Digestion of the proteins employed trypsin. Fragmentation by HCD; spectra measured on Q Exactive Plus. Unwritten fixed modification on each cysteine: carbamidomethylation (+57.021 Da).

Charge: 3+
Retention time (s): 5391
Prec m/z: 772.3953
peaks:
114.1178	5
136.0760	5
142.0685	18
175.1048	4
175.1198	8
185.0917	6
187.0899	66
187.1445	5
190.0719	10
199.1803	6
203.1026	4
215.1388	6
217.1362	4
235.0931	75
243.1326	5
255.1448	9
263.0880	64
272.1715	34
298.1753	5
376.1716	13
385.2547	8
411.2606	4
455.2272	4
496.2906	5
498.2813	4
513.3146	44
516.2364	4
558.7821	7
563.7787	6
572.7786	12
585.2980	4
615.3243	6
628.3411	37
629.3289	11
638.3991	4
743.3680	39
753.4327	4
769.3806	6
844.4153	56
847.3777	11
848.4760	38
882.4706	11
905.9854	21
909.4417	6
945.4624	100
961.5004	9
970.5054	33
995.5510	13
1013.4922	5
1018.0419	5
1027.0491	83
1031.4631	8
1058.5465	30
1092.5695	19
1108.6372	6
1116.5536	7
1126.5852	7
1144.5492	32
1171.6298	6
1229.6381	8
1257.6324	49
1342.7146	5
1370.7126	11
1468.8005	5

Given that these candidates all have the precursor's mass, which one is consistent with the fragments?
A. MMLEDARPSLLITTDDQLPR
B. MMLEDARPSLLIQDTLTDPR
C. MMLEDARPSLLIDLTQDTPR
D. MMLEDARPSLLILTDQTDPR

Option A, MMLEDARPSLLITTDDQLPR.

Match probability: 0.99
Fragment ions: 175.1198 = y1+, 185.0917 = int PS, 187.1445 = int IT-CO, 203.1026 = int TT, 215.1388 = int IT, 235.0931 = a2+, 243.1326 = int LE, 255.1448 = y2-NH3+, 263.0880 = b2+, 272.1715 = y2+, 298.1753 = int PSL, 376.1716 = b3+, 385.2547 = y3+, 411.2606 = int PSLL, 496.2906 = y4-NH3+, 513.3146 = y4+, 516.2364 = b9++, 572.7786 = b10++, 628.3411 = y5+, 743.3680 = y6+, 844.4153 = y7+, 847.3777 = b7+, 848.4760 = y15++, 905.9854 = y16++, 945.4624 = y8+, 961.5004 = y17-H2O++, 970.5054 = y17++, 1018.0419 = y18-H2O++, 1027.0491 = y18++, 1031.4631 = b9+, 1058.5465 = y9+, 1092.5695 = y19++, 1116.5536 = a10+, 1144.5492 = b10+, 1171.6298 = y10+, 1229.6381 = a11+, 1257.6324 = b11+, 1342.7146 = a12+, 1370.7126 = b12+, 1468.8005 = y13+